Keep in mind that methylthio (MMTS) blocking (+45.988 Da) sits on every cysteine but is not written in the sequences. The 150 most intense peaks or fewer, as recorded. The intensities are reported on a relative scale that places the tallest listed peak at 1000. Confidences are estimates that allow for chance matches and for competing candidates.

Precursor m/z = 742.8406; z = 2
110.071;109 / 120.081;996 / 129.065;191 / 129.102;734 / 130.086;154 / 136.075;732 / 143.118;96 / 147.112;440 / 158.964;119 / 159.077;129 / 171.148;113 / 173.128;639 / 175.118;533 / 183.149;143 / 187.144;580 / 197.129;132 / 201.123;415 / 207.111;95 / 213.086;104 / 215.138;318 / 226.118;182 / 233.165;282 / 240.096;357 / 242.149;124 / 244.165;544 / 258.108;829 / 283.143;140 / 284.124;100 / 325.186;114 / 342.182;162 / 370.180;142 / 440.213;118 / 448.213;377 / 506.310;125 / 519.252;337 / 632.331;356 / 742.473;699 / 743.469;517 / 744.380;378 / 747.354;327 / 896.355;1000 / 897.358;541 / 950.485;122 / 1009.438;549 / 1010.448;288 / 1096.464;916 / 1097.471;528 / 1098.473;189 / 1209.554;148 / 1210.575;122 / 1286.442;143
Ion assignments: 175.118 [y1]; 448.213 [y4]; 519.252 [y5]; 632.331 [y6]; 747.354 [y7]; 896.355 [y8]; 1009.438 [y9]; 1096.464 [y10]; 1209.554 [y11]; 258.108 [b3-H2O]; 242.149 [internal LAG]; 897.358 [y8 iso1]; 1010.448 [y9 iso1]; 1097.471 [y10 iso1]; 1098.473 [y10 iso2]
Peptide call: SSTLSLCDLAGSER (prob. 0.99)
Precursor mass error: +1.3 ppm
Backbone bonds with an ion: 9 of 13
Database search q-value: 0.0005
Protein match: Kinesin-like protein KIP2 (KIP2, P28743)
Species: Saccharomyces cerevisiae
Measured neutral mass: 1483.667 Da

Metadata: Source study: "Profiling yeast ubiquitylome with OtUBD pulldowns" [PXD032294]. The origin of the sample is Saccharomyces cerevisiae. Sample conditions: material: whole cell lysate, affinity pulldown eluate; medium: YPD; time: mid-exponential phase. Digestion: trypsin. The instrument used was Q Exactive.